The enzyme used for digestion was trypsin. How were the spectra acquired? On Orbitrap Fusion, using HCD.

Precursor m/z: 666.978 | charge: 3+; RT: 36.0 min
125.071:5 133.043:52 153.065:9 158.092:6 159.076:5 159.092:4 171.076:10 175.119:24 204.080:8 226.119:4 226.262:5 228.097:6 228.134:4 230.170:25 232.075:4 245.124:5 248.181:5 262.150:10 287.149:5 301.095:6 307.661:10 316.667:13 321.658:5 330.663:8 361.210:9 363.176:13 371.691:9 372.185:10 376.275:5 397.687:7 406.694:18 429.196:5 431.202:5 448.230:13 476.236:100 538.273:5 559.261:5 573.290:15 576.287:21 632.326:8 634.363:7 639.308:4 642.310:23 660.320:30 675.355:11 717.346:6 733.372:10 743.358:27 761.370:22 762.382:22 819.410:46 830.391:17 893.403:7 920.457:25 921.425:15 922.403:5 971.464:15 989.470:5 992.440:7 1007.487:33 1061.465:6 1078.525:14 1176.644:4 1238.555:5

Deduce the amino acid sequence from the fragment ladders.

The precursor at m/z 666.978 with charge 3+ has a neutral mass of 1997.912 Da.

From the C-terminus, the y series, with water plus one proton (19.018) as its origin:
y1 175.119: +156.101 = R
y2 262.150: +87.031 = S
y3 448.230: +186.080 = W
y4 576.287: +128.057 = Q
y5 675.355: +99.068 = V
y6 762.382: +87.027 = S
y7 819.410: +57.028 = G
y8 920.457: +101.047 = T
y9 1007.487: +87.030 = S
y10 1078.525: +71.038 = A
y11 1238.555: +160.030 = C(+57.02)
Last y -> MH+ (whole peptide): 760.36 = an unread stretch

With a proton (1.007) as the starting point, the b ladder from the N-terminus reads:
b1 361.210: +360.203 = M with the terminal +229.16
b2 476.236: +115.026 = D
b3 573.290: +97.054 = P
b4 660.320: +87.030 = S
b5 761.370: +101.050 = T
b7 992.440: +231.070 = maybe A + C(+57.02); order not shown

Match = (tmt)-MDPSTC(cam)ASTGSVQWSR, mass (calc.) = 1997.914 Da.

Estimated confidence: very high
Peaks accounted for:
b2	476.236
imm. C(cam)	133.043
y7	819.410
y9	1007.487
b4	660.320
b5-18	743.358
y8	920.457
whole tag	230.170
y1	175.119
b4-18	642.310
b5	761.370
y6	762.382
y4	576.287
b3	573.290
y10	1078.525
y3	448.230
y5	675.355
a5	733.372
y2	262.150
int GSVQ	372.185
b1	361.210
a4	632.326
int C(cam)A-28	204.080
b7	992.440
b8-18	1061.465
y1-17	158.092
y4-17	559.261
y2-17	245.124
y3-17	431.202
int AS	159.076
y11	1238.555
y9-18	989.470
int C(cam)A	232.075
imm. W	159.092
int VQ	228.134